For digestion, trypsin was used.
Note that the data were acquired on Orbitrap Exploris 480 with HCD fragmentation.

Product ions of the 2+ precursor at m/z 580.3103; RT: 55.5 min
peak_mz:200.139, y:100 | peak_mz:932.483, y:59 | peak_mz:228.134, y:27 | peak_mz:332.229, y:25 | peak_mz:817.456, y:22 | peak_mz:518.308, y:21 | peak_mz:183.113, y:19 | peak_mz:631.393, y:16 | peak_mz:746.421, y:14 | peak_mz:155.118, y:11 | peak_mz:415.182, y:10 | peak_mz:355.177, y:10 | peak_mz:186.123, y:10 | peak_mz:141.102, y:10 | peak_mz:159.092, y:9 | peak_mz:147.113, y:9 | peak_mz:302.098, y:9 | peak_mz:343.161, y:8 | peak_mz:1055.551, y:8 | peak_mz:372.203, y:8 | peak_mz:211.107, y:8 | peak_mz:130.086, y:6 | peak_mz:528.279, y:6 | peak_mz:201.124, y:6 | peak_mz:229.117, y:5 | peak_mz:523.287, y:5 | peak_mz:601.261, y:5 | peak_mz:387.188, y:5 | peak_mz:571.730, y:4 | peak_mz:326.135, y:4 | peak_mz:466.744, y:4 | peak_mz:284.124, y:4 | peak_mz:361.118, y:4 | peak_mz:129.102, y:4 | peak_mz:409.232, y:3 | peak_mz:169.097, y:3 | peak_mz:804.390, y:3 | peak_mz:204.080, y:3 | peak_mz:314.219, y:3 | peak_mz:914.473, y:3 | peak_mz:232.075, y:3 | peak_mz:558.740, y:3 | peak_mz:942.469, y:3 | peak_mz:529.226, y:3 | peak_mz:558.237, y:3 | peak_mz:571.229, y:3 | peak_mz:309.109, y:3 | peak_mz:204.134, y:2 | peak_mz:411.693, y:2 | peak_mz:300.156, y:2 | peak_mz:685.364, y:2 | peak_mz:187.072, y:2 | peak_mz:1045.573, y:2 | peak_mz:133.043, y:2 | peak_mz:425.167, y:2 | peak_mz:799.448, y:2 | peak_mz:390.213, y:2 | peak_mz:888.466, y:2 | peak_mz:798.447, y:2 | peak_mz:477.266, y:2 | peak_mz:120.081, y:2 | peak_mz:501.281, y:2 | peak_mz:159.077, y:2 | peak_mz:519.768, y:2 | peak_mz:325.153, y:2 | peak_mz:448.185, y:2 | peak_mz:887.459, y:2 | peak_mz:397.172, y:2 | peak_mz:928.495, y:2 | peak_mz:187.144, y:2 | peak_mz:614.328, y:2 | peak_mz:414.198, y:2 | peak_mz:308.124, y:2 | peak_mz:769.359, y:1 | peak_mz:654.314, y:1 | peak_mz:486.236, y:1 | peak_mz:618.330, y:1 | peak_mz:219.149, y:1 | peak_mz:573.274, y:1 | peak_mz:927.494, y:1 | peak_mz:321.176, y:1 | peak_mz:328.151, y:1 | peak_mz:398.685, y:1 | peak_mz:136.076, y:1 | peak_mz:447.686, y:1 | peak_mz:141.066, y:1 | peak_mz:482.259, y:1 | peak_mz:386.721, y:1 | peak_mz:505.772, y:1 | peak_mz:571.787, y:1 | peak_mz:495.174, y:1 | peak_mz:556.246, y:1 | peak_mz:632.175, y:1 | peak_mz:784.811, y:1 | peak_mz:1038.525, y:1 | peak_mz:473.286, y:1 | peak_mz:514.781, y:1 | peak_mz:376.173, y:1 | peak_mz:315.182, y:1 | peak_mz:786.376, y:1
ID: NLDADIWK[+57.0215]K - fair, 75%
Neutral mass: 1158.606 Da
Fragment matches: 200.139 -> a(2); 932.483 -> y(7); 228.134 -> b(2); 332.229 -> y(2); 817.456 -> y(6); 518.308 -> y(3); 631.393 -> y(4); 746.421 -> y(5); 415.182 -> internal-LDAD; 159.092 -> immonium W; 147.113 -> y(1); 302.098 -> internal-DAD; 343.161 -> b(3); 372.203 -> internal-WK[+57.0215]; 211.107 -> b(2)-NH3; 130.086 -> y(1)-NH3; 201.124 -> internal-LD-CO; 229.117 -> internal-LD; 523.287 -> y(8)++; 326.135 -> b(3)-NH3; 466.744 -> y(7)++; 129.102 -> y(1)-H2O; 409.232 -> y(6)++; 314.219 -> y(2)-H2O; 914.473 -> y(7)-H2O; 529.226 -> b(5); 300.156 -> internal-LDA; 187.072 -> internal-DA; 1045.573 -> y(8); 799.448 -> y(6)-H2O; 501.281 -> y(3)-NH3; 159.077 -> internal-DA-CO; 325.153 -> b(3)-H2O; 397.172 -> b(4)-NH3; 414.198 -> b(4); 486.236 -> internal-ADIW